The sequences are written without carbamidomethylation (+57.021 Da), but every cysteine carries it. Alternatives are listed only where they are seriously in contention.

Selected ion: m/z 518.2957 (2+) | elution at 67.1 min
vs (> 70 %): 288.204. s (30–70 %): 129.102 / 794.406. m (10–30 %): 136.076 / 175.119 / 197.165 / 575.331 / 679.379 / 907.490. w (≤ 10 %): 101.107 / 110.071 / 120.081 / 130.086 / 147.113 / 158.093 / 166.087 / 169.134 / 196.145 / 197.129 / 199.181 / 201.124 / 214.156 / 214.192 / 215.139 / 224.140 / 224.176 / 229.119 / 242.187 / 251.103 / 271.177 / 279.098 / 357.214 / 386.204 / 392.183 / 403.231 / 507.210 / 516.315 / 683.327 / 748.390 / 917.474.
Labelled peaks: y1 +R (175.119), y2 +L (288.204), y3 +D (403.231), y4 +I (516.315), y5 +Y (679.379), y6 +D (794.406), y7 +I (907.490), b2 +KI (242.187), b3 +D (357.214), b6 +YID (748.390), y1-NH3 (158.093), y2-NH3 (271.177), y3-NH3 (386.204), b2-H2O (224.176), a1 (101.107), a2 (214.192), int(ID-CO) (201.124), int(ID) (229.119), int(DY-CO) (251.103), int(DY) (279.098), int(IDY) (392.183), int(DYID) (507.210), Y immonium (136.076)
Best match: KIDYIDLR
Match probability: 99%
Other possibilities: none
Mods: none
Theoretical neutral mass: 1034.5760 Da
Mass error: +0.8 ppm
Share of listed intensity explained: 64%
Cleavages seen: 7 of 7
Species: Fusobacterium nucleatum
Precursor neutral mass: 1034.577 Da
Order taken from the database: none

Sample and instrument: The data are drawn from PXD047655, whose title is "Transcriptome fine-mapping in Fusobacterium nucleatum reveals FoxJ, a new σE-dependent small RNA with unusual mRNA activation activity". The sample is from Fusobacterium nucleatum subsp. nucleatum ATCC 23726. Protein digestion was performed with trypsin. Spectra from Orbitrap Fusion, fragmentation method HCD.